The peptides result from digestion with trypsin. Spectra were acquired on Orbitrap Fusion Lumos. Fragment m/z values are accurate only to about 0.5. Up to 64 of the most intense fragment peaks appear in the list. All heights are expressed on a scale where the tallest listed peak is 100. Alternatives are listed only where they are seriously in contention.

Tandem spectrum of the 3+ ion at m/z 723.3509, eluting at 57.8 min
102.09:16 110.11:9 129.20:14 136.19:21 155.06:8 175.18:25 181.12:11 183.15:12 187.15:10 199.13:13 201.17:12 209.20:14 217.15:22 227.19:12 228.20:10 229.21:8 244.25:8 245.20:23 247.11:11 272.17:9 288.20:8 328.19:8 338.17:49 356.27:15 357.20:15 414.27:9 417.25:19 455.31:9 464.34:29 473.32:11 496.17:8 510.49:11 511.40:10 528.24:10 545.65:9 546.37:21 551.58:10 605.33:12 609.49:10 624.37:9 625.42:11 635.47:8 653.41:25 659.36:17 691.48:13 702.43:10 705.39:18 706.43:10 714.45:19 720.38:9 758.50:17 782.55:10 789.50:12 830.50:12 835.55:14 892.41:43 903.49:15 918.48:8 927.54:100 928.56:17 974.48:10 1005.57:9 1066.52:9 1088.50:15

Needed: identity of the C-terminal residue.
R = arginine.

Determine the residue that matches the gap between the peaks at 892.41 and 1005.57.
With a residue mass of 113.08, leucine or isoleucine (L/I) matches the gap of 113.16.

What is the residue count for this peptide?
The peptide is 22 residues long.

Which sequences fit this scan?
- KAGVPTVPGSDGPLGDDMNANR, 99%

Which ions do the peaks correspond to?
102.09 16 ?
110.11 9 ?
129.20 14 b3(2+)
136.19 21 ?
155.06 8 ?
175.18 25 y1
181.12 11 ?
183.15 12 b2-NH3
187.15 10 ?
199.13 13 ?
201.17 12 ?
209.20 14 ?
217.15 22 ?
227.19 12 b5(2+)
228.20 10 ?
229.21 8 ?
244.25 8 ?
245.20 23 ?
247.11 11 ?
272.17 9 y2-NH3
288.20 8 ?
328.19 8 ?
338.17 49 b4-H2O
356.27 15 b4
357.20 15 ?
414.27 9 ?
417.25 19 ?
455.31 9 ?
464.34 29 ?
473.32 11 ?
496.17 8 ?
510.49 11 ?
511.40 10 ?
528.24 10 ?
545.65 9 ?
546.37 21 ?
551.58 10 ?
605.33 12 y5
609.49 10 ?
624.37 9 ?
625.42 11 a7
635.47 8 b7-H2O
653.41 25 b7
659.36 17 ?
691.48 13 ?
702.43 10 ?
705.39 18 ?
706.43 10 ?
714.45 19 ?
720.38 9 y6
758.50 17 y15(2+)
782.55 10 b17(2+)
789.50 12 b9-H2O
830.50 12 ?
835.55 14 ?
892.41 43 y8
903.49 15 ?
918.48 8 ?
927.54 100 ?
928.56 17 ?
974.48 10 ?
1005.57 9 y9
1066.52 9 b12
1088.50 15 ?

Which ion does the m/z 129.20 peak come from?
At m/z 129.20: b3(2+), corresponding to the first 3 residues (KAG), charge 2+.

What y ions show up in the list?
y1, y5, y6, y8, y9 and y15.

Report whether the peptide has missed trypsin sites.
Number missed: 1, directly after K1.

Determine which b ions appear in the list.
b3, b4, b5, b7, b12 and b17.